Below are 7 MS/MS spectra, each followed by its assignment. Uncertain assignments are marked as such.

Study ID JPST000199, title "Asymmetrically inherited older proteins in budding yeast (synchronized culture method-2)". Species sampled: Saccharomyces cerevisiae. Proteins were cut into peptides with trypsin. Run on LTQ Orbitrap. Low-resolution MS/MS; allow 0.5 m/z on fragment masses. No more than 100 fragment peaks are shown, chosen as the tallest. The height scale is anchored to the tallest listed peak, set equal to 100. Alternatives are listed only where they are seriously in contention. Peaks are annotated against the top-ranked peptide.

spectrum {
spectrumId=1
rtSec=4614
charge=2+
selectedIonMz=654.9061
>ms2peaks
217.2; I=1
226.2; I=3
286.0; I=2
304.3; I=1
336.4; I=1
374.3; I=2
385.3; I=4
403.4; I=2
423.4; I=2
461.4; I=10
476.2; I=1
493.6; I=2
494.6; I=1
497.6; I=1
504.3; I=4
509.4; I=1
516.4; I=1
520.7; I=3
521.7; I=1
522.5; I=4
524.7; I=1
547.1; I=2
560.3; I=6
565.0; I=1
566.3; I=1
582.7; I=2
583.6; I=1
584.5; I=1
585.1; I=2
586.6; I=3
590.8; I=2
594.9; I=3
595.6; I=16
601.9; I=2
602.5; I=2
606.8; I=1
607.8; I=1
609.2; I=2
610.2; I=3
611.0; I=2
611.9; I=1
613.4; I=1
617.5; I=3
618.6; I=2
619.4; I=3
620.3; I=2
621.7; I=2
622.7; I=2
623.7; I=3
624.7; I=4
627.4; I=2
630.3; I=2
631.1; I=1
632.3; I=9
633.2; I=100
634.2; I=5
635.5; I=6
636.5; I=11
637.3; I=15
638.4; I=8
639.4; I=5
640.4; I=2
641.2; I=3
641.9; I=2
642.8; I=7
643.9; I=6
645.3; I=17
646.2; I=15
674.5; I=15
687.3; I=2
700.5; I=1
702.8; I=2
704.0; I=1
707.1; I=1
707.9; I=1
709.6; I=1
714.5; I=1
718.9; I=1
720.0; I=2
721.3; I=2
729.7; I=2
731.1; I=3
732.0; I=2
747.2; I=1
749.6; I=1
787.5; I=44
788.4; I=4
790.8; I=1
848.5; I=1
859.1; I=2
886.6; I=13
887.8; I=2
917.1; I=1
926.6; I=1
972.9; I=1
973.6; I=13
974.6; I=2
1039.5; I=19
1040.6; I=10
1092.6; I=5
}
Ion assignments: 522.5 (y4+) | 635.5 (y5+ +I) | 1039.5 (y8+ +KYL) | 674.5 (b5+) | 787.5 (b6+ +I) | 504.3 (y4-H2O+) | 617.5 (y5-H2O+) | 788.4 (b6+ 13C) | 1040.6 (y8+ 13C)
Candidate peptides:
* RIKYLILDFK | 0.70

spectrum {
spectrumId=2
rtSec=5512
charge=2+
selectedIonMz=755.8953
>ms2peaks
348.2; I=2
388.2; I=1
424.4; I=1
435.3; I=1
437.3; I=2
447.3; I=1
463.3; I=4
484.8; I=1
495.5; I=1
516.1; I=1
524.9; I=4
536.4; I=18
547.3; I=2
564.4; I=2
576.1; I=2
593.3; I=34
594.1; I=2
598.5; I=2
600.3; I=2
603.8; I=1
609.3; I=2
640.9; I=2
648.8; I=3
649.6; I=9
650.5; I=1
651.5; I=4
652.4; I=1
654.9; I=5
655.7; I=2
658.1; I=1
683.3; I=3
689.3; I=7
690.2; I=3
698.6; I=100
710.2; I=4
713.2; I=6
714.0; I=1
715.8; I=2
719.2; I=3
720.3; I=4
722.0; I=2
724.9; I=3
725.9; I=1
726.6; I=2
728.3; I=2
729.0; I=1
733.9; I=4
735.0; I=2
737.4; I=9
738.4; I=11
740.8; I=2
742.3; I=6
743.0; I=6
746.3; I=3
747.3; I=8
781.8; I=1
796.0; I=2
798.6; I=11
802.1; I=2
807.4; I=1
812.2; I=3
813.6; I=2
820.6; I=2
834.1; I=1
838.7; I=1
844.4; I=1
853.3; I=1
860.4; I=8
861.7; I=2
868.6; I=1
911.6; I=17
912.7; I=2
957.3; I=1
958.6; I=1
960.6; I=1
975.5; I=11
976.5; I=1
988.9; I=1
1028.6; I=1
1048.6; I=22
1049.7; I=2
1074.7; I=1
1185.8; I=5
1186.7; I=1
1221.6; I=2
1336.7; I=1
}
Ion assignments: 536.4 (y4+) | 651.5 (y5+ +D) | 798.6 (y6+ +F) | 911.6 (y7+ +L) | 1048.6 (y8+ +H) | 524.9 (y8++) | 1185.8 (y9+ +H) | 593.3 (y9++) | 698.6 (y11++ +PI) | 463.3 (b4+) | 860.4 (b7+ +HLF) | 975.5 (b8+ +D) | 747.3 (prec-H2O++) | 652.4 (y5+ 13C) | 912.7 (y7+ 13C) | 976.5 (b8+ 13C) | 1049.7 (y8+ 13C) | 1186.7 (y9+ 13C)
Candidate peptides:
* DPIHHLFDVYVR | 0.99
Error: +2.1 ppm
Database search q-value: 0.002
Taxon: Saccharomyces cerevisiae

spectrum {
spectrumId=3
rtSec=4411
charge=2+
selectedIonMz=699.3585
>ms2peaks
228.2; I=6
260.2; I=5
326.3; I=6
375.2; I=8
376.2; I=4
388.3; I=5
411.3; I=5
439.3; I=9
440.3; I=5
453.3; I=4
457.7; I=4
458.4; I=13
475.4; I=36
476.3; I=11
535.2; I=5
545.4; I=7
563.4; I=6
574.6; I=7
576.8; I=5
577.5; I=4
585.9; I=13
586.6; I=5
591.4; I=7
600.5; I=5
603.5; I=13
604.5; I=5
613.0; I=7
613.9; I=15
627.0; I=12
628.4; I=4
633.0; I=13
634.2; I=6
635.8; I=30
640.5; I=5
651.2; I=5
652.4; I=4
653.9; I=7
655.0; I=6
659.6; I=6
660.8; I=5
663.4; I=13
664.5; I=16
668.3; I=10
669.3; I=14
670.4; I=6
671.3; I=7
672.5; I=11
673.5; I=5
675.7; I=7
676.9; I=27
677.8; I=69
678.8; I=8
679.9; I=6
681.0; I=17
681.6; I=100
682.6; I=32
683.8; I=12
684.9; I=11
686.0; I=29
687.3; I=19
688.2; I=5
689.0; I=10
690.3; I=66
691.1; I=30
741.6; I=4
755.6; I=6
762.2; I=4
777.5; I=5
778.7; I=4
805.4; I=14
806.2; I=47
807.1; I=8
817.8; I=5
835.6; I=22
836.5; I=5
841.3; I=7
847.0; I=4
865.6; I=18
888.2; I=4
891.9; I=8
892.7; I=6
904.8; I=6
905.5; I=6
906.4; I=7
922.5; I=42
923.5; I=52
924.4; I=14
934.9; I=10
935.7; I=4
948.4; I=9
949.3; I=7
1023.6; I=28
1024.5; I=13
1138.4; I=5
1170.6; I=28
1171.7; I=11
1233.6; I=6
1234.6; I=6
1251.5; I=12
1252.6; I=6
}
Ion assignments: 260.2 (y2+ +IK) | 388.3 (y3+ +Q) | 475.4 (y4+ +S) | 603.5 (y5+ +Q) | 835.6 (y7+ +MT) | 922.5 (y8+ +S) | 1023.6 (y9+ +T) | 1170.6 (y10+ +F) | 585.9 (y10++) | 228.2 (b2+ +IN) | 375.2 (b3+ +F) | 476.3 (b4+ +T) | 563.4 (b5+ +S) | 923.5 (b8+ +MTQ) | 545.4 (b5-H2O+) | 777.5 (b7-H2O+) | 1233.6 (b11-H2O+) | 1234.6 (b11-NH3+) | 458.4 (y4-NH3+ or b4-H2O+) | 690.3 (prec-H2O++) | 604.5 (y5+ 13C) | 836.5 (y7+ 13C) | 924.4 (b8+ 13C) | 1024.5 (y9+ 13C) | 1171.7 (y10+ 13C)
Candidate peptides:
* INFTSMTQSQIK | 0.99
Error: +0.3 ppm
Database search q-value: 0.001
Taxon: Saccharomyces cerevisiae

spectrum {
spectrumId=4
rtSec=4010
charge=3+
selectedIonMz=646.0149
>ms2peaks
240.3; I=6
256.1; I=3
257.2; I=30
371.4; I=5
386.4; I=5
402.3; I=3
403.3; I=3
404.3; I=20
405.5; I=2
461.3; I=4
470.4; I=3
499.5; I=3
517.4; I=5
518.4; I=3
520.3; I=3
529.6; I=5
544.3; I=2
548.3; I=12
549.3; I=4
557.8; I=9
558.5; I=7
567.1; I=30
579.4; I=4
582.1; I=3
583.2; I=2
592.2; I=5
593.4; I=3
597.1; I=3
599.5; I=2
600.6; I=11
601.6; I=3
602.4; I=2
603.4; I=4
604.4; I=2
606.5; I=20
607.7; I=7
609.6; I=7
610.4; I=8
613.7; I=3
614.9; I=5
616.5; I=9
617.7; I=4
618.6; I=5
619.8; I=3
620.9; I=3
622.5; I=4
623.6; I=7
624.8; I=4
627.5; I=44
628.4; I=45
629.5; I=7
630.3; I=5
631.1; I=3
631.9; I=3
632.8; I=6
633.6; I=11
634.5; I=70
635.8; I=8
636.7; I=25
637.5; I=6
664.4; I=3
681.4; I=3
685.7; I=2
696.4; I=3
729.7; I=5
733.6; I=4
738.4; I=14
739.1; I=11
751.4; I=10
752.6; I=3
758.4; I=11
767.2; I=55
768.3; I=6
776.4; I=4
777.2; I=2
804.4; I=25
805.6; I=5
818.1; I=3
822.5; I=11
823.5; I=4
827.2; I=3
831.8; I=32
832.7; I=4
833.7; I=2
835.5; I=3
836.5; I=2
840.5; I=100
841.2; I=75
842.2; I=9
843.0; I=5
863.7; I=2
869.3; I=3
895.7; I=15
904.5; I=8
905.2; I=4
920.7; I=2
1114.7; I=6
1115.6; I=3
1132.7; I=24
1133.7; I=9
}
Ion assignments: -
Candidate peptides: unassigned

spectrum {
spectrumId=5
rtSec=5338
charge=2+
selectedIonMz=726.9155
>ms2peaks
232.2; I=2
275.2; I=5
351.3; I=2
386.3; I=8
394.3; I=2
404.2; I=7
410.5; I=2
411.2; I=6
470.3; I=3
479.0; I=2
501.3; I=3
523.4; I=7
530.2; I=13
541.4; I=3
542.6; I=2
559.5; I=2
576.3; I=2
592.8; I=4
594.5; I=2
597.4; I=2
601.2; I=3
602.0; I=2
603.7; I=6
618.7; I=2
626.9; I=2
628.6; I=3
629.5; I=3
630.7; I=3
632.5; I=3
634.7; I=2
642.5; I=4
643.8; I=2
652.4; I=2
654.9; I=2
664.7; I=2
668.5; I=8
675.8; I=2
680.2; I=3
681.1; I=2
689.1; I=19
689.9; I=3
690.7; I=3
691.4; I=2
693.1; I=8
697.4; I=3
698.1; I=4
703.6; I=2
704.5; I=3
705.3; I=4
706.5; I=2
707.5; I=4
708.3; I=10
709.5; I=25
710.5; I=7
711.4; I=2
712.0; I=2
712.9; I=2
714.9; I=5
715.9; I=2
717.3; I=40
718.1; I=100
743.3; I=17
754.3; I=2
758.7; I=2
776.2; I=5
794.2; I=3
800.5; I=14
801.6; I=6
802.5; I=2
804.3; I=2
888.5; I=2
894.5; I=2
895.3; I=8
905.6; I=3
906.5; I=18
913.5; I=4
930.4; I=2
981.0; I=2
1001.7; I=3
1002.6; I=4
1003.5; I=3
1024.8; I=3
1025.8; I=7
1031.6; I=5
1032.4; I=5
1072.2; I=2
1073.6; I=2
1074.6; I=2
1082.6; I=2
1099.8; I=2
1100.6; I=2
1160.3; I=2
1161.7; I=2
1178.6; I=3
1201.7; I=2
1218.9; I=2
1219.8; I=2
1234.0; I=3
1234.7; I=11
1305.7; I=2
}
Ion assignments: -
Candidate peptides: none found

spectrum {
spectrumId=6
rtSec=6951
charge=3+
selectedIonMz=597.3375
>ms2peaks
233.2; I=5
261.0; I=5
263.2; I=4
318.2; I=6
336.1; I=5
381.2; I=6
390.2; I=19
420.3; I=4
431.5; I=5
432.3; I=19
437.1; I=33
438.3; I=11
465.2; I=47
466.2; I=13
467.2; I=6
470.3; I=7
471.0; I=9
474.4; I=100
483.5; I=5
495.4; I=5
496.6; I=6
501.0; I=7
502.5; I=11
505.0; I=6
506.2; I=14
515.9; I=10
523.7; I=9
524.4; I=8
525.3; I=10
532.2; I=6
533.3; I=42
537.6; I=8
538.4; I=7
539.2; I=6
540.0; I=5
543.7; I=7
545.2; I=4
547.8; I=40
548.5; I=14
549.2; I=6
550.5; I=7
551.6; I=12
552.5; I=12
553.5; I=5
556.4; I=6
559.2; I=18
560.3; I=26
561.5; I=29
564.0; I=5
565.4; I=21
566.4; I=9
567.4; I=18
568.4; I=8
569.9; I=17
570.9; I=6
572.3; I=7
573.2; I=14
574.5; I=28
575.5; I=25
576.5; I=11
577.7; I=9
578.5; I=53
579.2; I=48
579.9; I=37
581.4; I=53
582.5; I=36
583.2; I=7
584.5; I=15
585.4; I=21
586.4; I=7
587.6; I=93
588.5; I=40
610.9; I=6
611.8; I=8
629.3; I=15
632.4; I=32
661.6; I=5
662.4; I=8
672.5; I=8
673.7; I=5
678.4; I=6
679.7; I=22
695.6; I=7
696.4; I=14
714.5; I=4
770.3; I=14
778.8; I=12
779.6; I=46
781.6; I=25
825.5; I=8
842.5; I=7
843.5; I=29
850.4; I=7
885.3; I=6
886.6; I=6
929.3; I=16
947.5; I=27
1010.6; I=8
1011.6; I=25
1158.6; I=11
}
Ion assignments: -
Candidate peptides: none found

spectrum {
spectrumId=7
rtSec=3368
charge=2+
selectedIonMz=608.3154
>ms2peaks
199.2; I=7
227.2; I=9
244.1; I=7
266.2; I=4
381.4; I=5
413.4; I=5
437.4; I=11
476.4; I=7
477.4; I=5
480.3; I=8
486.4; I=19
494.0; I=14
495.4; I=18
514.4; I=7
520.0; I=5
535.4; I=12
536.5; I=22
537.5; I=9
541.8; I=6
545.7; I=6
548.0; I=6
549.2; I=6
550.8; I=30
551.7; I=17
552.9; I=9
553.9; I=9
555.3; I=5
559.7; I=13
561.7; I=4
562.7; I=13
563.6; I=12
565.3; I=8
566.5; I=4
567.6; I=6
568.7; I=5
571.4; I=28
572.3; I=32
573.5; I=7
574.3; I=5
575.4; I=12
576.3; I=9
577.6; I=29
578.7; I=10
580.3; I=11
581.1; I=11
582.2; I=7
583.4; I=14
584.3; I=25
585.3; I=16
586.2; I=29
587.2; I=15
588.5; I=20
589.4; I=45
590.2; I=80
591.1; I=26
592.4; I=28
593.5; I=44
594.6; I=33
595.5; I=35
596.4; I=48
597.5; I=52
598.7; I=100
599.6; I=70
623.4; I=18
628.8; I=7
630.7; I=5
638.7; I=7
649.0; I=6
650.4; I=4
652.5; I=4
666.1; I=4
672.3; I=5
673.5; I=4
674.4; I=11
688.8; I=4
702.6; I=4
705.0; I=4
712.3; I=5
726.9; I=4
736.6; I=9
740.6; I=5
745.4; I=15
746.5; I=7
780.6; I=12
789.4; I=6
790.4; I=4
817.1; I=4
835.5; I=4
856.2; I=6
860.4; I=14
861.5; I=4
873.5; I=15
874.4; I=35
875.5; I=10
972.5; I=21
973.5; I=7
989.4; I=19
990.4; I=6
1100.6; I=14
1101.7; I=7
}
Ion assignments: 244.1 (y2+ +KP) | 381.4 (y3+ +H) | 789.4 (y6+ +C(cam)TF) | 860.4 (y7+ +A) | 989.4 (y8+ +E) | 495.4 (y8++) | 227.2 (b2+ +LL) | 835.5 (b7+) | 972.5 (b8+ +H) | 1100.6 (b9+ +K) | 199.2 (a2+) | 790.4 (y6+ 13C) | 861.5 (y7+ 13C) | 973.5 (b8+ 13C) | 990.4 (y8+ 13C) | 1101.7 (b9+ 13C)
Candidate peptides:
* LLEAC(cam)TFHKP | 0.90
Error: +3.7 ppm
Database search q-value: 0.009
Taxon: Bos taurus